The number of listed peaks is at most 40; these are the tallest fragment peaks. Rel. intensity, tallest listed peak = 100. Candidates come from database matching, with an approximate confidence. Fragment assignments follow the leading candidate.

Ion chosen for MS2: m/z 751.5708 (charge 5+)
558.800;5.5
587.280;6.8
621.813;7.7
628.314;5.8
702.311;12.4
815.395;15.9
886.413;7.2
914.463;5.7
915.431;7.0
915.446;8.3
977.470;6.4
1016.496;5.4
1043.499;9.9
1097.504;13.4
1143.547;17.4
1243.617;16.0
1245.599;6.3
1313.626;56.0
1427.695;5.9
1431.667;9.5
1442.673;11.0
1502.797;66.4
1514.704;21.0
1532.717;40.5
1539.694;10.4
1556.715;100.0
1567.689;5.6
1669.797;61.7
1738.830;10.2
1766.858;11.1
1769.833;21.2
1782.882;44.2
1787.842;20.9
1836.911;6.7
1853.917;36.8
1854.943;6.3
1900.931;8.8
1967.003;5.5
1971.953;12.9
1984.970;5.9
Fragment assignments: 1556.715 [y13]; 1669.797 [y14]; 1313.626 [y11]; 1782.882 [y15]; 1532.717 [b14]; 1853.917 [y16]; 1769.833 [b17-H2O]; 1514.704 [b14-H2O]; 1787.842 [b17]; 815.395 [b15 2+]; 1971.953 [b19]; 1442.673 [y12]; 1539.694 [y13-NH3]; 1431.667 [b13]; 1900.931 [b18]; 1836.911 [y16-NH3]; 977.470 [b19-H2O 2+]; 1245.599 [b12]; 1967.003 [y17]; 1016.496 [y8]
Leading candidate: TLHADTPSGHIDWTPGTLALLNEPAEWSEGERPR
Confidence: 90%
Alternatives: n/a
PTMs: none; Theoretical neutral mass: 3752.8183 Da; Explained intensity: 68%; Cleavages seen: 12 of 33; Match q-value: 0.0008; Organism: Streptomyces rimosus; Observed mass: 3752.818 Da; Stretches of unproven order: T1-D12, G16-T17, P24-E26, W27-R34

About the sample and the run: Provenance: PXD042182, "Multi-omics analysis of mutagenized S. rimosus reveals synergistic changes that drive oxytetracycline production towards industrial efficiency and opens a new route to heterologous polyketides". Sample origin: Streptomyces rimosus subsp. rimosus. The enzyme used for digestion was trypsin. The instrument in this experiment was Q Exactive HF. The software merged each recognised isotope cluster into one peak at charge 1.